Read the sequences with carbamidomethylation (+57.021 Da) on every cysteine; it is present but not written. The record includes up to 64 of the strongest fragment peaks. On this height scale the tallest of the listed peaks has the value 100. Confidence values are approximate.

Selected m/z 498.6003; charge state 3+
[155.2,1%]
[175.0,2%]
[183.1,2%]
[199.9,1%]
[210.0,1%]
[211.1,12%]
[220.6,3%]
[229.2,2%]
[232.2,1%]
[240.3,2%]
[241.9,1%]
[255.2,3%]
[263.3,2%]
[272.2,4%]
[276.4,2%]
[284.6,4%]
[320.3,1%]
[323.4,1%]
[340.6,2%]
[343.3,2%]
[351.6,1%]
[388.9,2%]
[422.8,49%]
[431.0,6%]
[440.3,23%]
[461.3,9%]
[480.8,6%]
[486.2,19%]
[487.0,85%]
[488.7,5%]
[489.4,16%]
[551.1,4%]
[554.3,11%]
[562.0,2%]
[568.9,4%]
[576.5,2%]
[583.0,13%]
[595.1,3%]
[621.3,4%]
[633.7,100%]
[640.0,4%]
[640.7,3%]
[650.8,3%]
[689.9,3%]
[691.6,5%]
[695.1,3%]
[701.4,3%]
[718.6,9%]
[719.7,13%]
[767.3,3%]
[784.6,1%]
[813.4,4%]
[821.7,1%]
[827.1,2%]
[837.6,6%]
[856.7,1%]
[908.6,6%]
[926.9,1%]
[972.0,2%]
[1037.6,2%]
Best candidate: (ac)-ADTGHAFLAKPPAR (likely, 80%)
Measured neutral mass: 1492.779 Da
Ion assignments: y1 at 175.0, b2-18 at 211.1, y4^2 at 220.6, y5^2 at 284.6, y12^3 at 422.8, y4 at 440.3, y13^3 at 461.3, y9^2 at 486.2, y10^2 at 554.3, b11^2 at 576.5, y11^2 at 583.0, b6 at 595.1, y6-18 at 621.3, y12^2 at 633.7

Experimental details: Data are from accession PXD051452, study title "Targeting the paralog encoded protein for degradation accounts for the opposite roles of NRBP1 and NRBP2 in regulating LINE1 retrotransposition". The material is from Homo sapiens. The sample: strain: MCF-7; material: cells; extract: immunoprecipitate, in-gel trypsin digest. Protease for the digest: trypsin. Fragments were measured at unit resolution, so match them within 0.5 m/z.